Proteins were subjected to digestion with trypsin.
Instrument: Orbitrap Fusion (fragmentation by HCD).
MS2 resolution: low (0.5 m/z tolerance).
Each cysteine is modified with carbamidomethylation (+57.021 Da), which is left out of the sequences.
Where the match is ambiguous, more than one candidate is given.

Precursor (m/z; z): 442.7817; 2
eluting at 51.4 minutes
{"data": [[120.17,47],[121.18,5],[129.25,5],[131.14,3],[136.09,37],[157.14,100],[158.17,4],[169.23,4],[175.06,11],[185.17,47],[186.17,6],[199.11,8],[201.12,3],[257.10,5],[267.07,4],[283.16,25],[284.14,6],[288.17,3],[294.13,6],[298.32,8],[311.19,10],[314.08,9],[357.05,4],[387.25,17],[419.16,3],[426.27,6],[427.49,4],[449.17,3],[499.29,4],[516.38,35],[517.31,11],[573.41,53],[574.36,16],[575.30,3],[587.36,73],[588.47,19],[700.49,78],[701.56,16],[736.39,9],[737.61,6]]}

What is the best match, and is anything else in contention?
AIIAEIVR (99%)

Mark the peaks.
157.14: a2 or y1-H2O | 175.06: y1 | 185.17: b2 | 257.10: y2-NH3 | 294.13: y5++ | 298.32: b3 | 387.25: y3 | 499.29: y4-NH3 | 516.38: y4 | 517.31: y4 13C | 587.36: y5 | 588.47: y5 13C | 700.49: y6 | 701.56: y6 13C